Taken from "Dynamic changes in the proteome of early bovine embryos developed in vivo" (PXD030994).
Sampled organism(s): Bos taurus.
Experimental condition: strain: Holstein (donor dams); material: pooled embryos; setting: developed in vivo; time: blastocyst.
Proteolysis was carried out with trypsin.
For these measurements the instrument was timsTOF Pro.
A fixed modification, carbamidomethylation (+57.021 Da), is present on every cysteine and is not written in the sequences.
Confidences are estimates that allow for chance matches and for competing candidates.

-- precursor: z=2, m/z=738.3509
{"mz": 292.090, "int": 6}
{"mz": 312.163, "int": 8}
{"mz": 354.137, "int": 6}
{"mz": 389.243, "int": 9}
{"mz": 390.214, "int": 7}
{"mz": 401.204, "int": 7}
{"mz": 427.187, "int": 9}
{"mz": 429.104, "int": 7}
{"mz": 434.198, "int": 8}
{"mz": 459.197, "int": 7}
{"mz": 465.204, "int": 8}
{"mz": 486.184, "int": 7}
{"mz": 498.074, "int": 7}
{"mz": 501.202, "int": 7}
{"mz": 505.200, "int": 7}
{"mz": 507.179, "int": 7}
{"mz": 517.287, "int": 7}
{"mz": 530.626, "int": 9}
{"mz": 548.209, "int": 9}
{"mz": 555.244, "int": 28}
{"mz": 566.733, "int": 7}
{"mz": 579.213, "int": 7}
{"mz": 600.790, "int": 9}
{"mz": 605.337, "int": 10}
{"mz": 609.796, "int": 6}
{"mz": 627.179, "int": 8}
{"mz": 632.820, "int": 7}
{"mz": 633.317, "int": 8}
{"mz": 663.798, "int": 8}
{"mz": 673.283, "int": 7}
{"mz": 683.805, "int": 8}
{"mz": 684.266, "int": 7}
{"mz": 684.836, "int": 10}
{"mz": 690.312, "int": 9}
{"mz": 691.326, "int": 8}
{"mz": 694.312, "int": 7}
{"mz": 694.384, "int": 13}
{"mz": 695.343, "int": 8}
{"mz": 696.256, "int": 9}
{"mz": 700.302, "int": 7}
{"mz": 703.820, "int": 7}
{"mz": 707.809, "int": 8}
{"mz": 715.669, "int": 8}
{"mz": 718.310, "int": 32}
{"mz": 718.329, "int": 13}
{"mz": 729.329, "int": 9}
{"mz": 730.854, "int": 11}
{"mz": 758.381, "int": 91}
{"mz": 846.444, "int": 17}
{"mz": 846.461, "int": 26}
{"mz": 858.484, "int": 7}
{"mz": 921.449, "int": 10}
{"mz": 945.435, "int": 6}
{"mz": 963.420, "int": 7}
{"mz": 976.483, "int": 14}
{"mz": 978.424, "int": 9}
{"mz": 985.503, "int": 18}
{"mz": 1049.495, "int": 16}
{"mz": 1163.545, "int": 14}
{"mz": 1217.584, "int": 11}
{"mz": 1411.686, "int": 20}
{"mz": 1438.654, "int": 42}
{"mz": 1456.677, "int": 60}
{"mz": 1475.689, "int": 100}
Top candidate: SPQNQYPPELM[+15.9949]R
Conf.: highly likely
Close rivals: none close
PTMs: oxidation on M11 | Chemical formula: C63H98N18O21S | Calculated monoisotopic mass: 1474.6875 Da | Error: -0.1 ppm | Intensity explained: 40% | Backbone bonds with an ion: 4 of 11 | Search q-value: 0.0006 | Protein match: DNA replication licensing factor MCM7 (MCM7, Q3ZBH9) | Taxon: Bos taurus | Observed mass: 1474.687 Da
Explained peaks: 427.19 [b4], 555.24 [b5], 690.31 [a6], 694.38 [y6-CH4SO], 700.30 [b6-H2O], 718.31 [b6], 729.33 [precursor-H2O++], 758.38 [y6], 921.45 [y7], 985.50 [y8-CH4SO], 1049.50 [y8], 1163.55 [y9], 1475.69 [precursor]